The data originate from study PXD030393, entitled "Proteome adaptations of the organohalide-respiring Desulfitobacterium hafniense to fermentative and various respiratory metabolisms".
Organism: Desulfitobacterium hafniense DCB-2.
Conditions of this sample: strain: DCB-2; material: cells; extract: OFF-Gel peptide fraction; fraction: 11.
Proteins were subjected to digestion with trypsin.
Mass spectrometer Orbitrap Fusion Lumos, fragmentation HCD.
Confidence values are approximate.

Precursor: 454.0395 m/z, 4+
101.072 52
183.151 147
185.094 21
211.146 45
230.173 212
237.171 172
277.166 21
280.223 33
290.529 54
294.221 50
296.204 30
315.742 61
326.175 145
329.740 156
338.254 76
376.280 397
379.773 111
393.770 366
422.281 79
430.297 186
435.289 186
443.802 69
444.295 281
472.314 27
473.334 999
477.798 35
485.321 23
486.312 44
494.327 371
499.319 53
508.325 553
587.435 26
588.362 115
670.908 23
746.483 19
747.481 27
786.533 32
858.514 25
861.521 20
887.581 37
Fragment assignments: 376.280 is y1+; 473.334 is y2+; 237.171 is y2++; 588.362 is y3+; 587.435 is b1+; 294.221 is b1++; 329.740 is b2++; 786.533 is b3+; 393.770 is b3++; 887.581 is b4+; 444.295 is b4++; 508.325 is b5++; 670.908 is b8++; 435.289 is b4-H2O++; 499.319 is b5-H2O++; 183.151 is internal PL-CO; 211.146 is internal PL; 326.175 is internal PLD; 101.072 is immonium Q; 230.173 is tag ion
ID: [+229.1629]-K[+229.1629]AQTQPLDPK[+229.1629] 99%
Mods: a TMT 6/10/11-plex tag on the N-terminus, a TMT 6/10/11-plex tag on K1 and a TMT 6/10/11-plex tag on K10 | Error: +11.6 ppm | Share of listed intensity explained: 75% | Backbone bonds with an ion: 8 of 9 | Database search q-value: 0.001 | Protein's organism: Desulfitobacterium hafniense | Observed mass: 1812.129 Da | Order not shown by the fragments: P6-L7